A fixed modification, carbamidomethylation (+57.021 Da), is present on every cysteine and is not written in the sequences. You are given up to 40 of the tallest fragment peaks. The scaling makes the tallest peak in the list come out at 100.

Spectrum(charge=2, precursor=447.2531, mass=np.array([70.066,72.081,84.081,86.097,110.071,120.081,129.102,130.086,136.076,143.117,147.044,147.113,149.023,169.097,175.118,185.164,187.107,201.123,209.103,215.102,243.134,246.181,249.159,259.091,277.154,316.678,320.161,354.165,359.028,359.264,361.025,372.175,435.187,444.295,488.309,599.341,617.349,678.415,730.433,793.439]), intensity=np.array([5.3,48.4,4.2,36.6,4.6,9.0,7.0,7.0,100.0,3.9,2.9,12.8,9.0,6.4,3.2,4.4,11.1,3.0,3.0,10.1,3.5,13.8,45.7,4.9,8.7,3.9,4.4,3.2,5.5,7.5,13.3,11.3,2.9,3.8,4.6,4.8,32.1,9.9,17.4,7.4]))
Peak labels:
y1 147.113
y2 246.181
y3 359.264
y4 488.309
y5 617.349
y6 730.433
b2 277.154
y1-H2O 129.102
y1-NH3 130.086
y5-H2O 599.341
a2 249.159
int LE 243.134
int EE 259.091
int LEE-H2O 354.165
int LEE 372.175
imm(V) 72.081
imm(K-NH3) 84.081
imm(L/I) 86.097
imm(Y) 136.076
Likeliest peptide: YLEELVK (confidence 95%) / YIEELVK (confidence 5%)
Modified residues: none
Elemental formula: C42H68N8O13
Theoretical neutral mass: 892.4906 Da
Error: +1.2 ppm
Residues whose order the peaks leave open: none

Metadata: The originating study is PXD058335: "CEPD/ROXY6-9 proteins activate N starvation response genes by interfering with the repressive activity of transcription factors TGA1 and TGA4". The sample under study is from Arabidopsis thaliana. Conditions of this sample: strain: Col-0; material: root; treatment: biotin 150 µM, 1 h; extract: streptavidin pull-down of biotinylated proteins. Proteins were cut into peptides with trypsin. What were the spectra measured on? Q Exactive HF. Multiply charged fragments may be listed at their singly charged m/z, since the data were charge-deconvoluted.